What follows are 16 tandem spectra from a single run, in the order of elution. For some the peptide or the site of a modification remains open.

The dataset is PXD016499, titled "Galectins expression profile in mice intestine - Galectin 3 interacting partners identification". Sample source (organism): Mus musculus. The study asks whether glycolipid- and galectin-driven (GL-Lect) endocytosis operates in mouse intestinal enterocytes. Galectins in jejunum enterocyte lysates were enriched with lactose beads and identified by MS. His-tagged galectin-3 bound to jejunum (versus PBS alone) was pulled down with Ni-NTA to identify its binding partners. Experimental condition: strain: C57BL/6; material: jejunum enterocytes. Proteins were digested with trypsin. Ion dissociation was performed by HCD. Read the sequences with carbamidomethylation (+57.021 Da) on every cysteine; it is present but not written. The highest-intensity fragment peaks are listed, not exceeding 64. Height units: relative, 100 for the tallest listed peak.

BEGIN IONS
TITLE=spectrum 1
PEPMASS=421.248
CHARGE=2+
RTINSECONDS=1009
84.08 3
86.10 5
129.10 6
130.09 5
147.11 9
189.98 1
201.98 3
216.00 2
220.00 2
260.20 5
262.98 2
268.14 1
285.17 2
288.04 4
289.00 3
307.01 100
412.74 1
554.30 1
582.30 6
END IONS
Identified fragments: none
Sequence: not identified

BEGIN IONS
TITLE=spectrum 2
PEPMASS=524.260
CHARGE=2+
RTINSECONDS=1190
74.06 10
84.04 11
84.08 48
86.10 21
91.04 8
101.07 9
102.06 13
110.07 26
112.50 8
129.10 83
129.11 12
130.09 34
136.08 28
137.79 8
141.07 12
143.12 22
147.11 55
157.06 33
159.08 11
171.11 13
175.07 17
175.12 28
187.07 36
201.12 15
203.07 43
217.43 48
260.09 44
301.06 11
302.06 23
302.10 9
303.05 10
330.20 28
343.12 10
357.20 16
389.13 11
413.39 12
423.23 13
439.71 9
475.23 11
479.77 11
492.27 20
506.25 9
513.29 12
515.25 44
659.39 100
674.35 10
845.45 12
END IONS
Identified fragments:
mz,ion
84.04,imm(E-H2O)
84.08,imm(K-NH3)
102.06,imm(E)
129.10,y1-H2O
130.09,y1-NH3
147.11,y1
175.07,a2
203.07,b2
260.09,b3
302.10,internal-DGE
330.20,y6++
357.20,internal-PMK
389.13,b4
423.23,y8++
513.29,internal-PMKGV
515.25,precursor-H2O++
659.39,y6
845.45,y8
Sequence: SDGEPMKGVK, probability 0.55

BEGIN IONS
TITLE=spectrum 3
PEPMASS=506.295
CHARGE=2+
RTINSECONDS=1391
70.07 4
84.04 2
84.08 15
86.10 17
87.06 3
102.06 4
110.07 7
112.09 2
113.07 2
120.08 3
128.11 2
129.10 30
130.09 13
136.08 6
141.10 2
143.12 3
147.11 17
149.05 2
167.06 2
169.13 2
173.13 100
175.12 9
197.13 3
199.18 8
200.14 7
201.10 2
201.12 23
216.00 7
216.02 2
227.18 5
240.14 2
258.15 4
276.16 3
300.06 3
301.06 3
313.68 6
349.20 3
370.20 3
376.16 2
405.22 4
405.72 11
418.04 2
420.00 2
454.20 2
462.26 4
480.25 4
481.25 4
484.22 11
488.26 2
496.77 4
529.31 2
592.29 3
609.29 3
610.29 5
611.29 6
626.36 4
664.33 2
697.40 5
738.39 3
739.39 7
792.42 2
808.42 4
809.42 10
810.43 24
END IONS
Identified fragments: none
Sequence: unassigned

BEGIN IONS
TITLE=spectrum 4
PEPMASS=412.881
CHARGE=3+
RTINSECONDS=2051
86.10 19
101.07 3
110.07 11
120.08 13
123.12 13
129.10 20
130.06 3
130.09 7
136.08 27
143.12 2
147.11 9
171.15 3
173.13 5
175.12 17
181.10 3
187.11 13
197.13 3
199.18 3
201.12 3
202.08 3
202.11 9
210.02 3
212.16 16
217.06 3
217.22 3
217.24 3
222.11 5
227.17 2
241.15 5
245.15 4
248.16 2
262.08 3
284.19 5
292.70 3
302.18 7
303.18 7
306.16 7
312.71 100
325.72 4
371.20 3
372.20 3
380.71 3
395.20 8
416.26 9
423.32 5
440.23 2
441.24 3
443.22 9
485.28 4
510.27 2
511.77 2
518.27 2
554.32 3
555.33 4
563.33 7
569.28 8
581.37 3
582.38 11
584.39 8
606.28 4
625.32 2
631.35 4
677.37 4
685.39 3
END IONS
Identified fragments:
mz,ion
86.10,imm(L/I)
110.07,imm(H)
120.08,imm(F)
136.08,imm(Y)
175.12,y1
187.11,a2
222.11,y3++
306.16,y2
371.20,b3
443.22,y3
511.77,y7++
518.27,b4
569.28,y8++
606.28,y4
631.35,b5
Sequence: VDRFLYHMR, probability 0.99
Elemental formula: C56H85N17O13S
Share of listed intensity explained: 29%
Protein: Hexokinase HKDC1 (Hkdc1, Q91W97)
Organism: Mus musculus

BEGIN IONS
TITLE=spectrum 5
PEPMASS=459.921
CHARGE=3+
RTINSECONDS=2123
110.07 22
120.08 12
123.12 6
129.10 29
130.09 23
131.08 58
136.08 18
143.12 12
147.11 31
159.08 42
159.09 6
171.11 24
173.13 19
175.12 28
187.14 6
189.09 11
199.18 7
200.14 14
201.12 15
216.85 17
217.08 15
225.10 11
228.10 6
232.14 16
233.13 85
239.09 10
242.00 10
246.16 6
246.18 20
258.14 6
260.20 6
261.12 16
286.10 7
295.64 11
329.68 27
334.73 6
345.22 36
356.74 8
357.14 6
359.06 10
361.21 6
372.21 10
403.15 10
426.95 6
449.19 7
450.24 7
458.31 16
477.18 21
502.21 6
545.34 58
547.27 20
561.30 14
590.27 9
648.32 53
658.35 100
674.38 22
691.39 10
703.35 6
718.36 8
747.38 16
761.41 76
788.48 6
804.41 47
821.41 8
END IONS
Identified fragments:
mz,ion
110.07,imm(H)
129.10,y1-H2O
130.09,y1-NH3
147.11,y1
225.10,a2
239.09,b4++
260.20,y2
295.64,b5++
450.24,b8-H2O++
477.18,b4
590.27,b5
703.35,b6
788.48,y7
Sequence: HDSHLLITNSIK, probability 0.90
Elemental formula: C60H100N18O19
Share of listed intensity explained: 15%
Protein: AP-1 complex subunit gamma-like 2 (Ap1g2, O88512)
Organism: Mus musculus
Likely co-fragmented peptide: LGVTADDVK/2 at m/z 459.25, with b2 171.11, y2 246.18, y3 361.21, y5 547.27, y6 648.32, y7 747.38, y8 804.41

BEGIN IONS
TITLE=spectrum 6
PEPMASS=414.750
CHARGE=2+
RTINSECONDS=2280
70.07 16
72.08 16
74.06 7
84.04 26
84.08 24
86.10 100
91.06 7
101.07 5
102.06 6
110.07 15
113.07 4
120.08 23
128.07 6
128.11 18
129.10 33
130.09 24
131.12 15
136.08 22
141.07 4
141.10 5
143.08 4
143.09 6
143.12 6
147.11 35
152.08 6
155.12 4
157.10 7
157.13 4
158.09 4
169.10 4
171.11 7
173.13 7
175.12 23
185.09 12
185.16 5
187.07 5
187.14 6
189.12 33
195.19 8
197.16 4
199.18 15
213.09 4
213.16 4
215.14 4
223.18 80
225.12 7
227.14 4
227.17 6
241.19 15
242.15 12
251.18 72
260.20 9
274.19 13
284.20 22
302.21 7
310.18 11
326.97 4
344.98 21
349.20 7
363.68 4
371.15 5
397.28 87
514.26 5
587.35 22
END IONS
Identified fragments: none
Sequence: no confident match

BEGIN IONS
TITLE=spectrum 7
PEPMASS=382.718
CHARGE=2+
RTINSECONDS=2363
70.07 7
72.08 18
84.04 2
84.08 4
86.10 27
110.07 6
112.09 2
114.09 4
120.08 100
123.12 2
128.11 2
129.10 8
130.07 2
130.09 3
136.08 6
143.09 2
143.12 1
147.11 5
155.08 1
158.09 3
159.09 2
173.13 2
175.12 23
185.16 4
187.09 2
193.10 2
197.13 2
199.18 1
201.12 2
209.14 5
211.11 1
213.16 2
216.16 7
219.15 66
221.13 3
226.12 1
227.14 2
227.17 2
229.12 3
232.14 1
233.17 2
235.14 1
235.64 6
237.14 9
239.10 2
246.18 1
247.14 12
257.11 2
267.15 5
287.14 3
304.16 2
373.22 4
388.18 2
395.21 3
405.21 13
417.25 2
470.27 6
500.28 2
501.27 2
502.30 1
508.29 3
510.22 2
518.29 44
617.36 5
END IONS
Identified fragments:
mz,ion
72.08,imm(V)
84.08,imm(K-NH3)
86.10,imm(L/I)
120.08,imm(F)
129.10,y1-H2O
130.09,y1-NH3
147.11,y1
173.13,internal-LS-CO
201.12,internal-LS
219.15,a2
247.14,b2
304.16,b3
417.25,b4
500.28,y6-H2O
501.27,y6-NH3
518.29,y6
617.36,y7
Sequence: FVGLSGGK, probability 0.65

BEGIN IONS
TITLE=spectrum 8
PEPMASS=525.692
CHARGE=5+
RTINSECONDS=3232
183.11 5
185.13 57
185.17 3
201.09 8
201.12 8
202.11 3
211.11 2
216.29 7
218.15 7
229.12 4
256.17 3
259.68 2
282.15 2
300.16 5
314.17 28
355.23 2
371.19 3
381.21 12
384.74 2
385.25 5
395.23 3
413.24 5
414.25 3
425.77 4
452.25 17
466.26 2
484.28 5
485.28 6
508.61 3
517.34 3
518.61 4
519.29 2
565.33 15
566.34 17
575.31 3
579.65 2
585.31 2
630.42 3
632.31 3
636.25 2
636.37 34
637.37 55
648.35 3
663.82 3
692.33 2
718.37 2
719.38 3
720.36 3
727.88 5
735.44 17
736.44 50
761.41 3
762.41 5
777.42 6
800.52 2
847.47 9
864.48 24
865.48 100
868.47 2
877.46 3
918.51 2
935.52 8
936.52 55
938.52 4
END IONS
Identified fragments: none
Sequence: no peptide assigned
A peptide near this m/z would explain some peaks: LAEVALAYAK/2 at m/z 524.81, with b2 185.13, y2 218.15, b3 314.17, y3 381.21, b4 413.24, y4 452.25, b5 484.28, y5 565.33, y6 636.37, y7 735.44, y8 864.48, y9 935.52

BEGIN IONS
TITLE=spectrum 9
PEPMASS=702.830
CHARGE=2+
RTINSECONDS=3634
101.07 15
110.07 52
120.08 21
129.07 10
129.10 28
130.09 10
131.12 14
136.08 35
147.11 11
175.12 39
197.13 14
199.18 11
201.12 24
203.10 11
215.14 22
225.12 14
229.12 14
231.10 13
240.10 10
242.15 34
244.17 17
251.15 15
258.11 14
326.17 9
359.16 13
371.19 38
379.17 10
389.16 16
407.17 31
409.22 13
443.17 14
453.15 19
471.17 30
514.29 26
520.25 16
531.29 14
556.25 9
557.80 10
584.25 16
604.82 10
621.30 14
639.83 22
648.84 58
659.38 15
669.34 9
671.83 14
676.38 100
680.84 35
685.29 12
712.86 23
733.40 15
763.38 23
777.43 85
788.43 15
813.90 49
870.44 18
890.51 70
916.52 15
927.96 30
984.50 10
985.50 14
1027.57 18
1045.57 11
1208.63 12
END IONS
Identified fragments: none
Sequence: none found
A peptide near this m/z would explain some peaks: IQEITEQLDITTSEYEKEKLNER/4 at m/z 703.11, with y1 175.12, b2 242.15, b3 371.19, y4 531.29, y5 659.38, y6 788.43, y7 916.52, y8 1045.57, y9 1208.63

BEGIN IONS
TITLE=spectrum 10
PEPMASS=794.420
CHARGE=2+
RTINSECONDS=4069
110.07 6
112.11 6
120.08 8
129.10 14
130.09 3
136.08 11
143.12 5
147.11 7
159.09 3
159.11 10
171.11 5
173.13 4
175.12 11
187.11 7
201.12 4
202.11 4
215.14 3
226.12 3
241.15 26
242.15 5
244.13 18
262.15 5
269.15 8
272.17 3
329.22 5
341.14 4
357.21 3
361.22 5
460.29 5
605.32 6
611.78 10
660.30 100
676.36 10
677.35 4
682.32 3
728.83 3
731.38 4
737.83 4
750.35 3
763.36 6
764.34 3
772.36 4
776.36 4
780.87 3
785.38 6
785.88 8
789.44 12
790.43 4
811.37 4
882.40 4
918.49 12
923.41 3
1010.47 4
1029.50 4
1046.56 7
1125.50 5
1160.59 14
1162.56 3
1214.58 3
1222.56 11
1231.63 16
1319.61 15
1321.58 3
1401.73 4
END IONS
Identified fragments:
mz,ion
110.07,imm(H)
136.08,imm(Y)
175.12,y1
226.12,b2-H2O
244.13,b2
329.22,a3
357.21,b3
1160.59,y9
1231.63,y10
Sequence: KDIAQDMVLYHVR, probability 0.45

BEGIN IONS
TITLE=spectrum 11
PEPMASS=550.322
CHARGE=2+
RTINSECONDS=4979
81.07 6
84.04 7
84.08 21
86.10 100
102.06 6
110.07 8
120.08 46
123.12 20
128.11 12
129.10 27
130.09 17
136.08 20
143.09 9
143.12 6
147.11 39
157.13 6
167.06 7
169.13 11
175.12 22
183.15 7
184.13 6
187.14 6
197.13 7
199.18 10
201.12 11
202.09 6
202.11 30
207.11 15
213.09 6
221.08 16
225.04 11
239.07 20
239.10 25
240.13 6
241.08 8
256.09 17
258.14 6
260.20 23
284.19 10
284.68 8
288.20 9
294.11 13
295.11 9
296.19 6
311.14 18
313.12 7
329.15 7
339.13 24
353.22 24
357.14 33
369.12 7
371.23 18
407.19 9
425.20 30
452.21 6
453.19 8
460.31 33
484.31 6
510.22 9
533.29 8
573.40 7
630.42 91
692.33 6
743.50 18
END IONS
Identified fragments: none
Sequence: not identified

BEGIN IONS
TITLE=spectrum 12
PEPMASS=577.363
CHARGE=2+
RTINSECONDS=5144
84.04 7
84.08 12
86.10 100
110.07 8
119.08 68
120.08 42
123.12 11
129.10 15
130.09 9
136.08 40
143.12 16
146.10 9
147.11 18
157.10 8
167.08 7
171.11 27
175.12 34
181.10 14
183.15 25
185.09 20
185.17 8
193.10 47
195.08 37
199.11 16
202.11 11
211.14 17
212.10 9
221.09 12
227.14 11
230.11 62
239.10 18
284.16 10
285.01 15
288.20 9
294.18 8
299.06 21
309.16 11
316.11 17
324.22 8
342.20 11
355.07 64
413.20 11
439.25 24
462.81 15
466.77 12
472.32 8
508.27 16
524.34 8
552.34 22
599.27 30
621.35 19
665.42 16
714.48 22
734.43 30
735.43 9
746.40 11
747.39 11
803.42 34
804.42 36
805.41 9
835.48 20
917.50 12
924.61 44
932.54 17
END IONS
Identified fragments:
mz,ion
84.04,imm(Q-NH3)
84.08,imm(K-NH3)
86.10,imm(L/I)
129.10,y1-H2O
130.09,y1-NH3
147.11,y1
212.10,b2-H2O
230.11,b2
309.16,b3-H2O
342.20,internal-ILD
439.25,internal-PILD
462.81,y8++
552.34,internal-PILDI
665.42,internal-PILDIL
714.48,y6
924.61,y8
Sequence: TQPILDILLK, probability 0.30 or TQPIVEILLK, probability 0.10
Likely co-fragmented peptide: GYPTLLWFR/2 at m/z 576.81, with y1 175.12, y4 621.35, y5 734.43, y6 835.48, y7 932.54

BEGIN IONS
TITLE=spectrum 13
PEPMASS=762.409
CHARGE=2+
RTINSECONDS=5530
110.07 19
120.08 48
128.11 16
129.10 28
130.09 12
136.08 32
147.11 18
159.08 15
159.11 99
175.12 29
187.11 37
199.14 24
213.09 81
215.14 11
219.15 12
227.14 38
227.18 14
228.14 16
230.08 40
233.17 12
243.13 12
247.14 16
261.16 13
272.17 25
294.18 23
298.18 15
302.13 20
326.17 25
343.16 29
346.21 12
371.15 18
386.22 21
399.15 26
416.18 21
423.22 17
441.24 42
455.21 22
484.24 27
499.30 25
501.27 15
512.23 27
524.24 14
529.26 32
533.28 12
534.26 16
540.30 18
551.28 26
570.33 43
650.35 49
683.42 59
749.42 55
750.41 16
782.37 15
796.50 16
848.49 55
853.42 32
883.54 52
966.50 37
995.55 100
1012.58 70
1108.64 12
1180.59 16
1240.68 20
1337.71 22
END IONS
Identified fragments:
mz,ion
120.08,imm(F)
129.10,y1-H2O
130.09,y1-NH3
147.11,y1
159.11,a2
187.11,b2
294.18,y2
302.13,b3
343.16,internal-DNL
346.21,internal-FVV
399.15,b4-NH3
416.18,b4
423.22,y3
501.27,a5
512.23,b5-NH3
529.26,b5
533.28,y4-H2O
534.26,y4-NH3
551.28,y4
650.35,y5
749.42,y6
848.49,y7
995.55,y8
1108.64,y9
1337.71,y11
Sequence: SVDNLFVVVQEFK, probability 0.99
Elemental formula: C71H110N16O21
Share of listed intensity explained: 44%
Protein: tRNA (guanine(6)-N(2))-methyltransferase THUMP3 (Thumpd3, P97770)
Organism: Mus musculus

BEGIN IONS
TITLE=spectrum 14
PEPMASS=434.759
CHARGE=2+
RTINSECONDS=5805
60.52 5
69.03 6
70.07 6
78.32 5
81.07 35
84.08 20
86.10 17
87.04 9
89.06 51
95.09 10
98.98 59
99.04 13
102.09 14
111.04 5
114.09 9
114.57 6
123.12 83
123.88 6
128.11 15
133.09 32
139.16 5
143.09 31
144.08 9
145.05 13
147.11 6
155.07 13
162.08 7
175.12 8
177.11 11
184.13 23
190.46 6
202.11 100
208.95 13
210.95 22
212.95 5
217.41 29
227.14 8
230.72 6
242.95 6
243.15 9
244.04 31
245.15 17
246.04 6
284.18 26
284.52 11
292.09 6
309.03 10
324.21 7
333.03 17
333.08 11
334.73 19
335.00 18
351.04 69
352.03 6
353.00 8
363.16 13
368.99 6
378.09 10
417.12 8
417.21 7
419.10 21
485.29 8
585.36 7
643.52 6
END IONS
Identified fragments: none
Sequence: no peptide assigned

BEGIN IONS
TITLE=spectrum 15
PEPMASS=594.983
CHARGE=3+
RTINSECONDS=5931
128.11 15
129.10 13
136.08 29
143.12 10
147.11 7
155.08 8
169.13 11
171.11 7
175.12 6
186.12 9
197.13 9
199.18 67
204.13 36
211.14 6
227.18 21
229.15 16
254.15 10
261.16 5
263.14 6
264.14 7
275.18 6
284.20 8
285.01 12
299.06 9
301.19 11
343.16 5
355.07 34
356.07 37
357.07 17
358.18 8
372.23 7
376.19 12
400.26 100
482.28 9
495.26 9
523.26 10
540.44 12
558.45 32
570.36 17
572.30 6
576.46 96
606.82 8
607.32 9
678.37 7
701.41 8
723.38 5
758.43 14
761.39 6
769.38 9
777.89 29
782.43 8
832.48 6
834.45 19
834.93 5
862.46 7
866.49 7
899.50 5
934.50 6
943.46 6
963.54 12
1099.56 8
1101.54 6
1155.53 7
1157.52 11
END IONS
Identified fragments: none
Sequence: unidentified

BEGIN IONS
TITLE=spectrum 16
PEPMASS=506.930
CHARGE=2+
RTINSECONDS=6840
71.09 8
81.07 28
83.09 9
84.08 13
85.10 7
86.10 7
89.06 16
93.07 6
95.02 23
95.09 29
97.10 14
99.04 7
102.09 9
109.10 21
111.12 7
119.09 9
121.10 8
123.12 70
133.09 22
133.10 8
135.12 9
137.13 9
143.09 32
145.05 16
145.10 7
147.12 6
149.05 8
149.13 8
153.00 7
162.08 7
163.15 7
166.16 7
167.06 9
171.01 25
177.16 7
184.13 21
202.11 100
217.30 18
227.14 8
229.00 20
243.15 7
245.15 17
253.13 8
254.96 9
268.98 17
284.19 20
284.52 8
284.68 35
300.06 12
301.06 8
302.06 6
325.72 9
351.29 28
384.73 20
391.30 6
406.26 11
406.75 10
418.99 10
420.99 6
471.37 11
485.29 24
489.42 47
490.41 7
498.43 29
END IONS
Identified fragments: none
Sequence: unassigned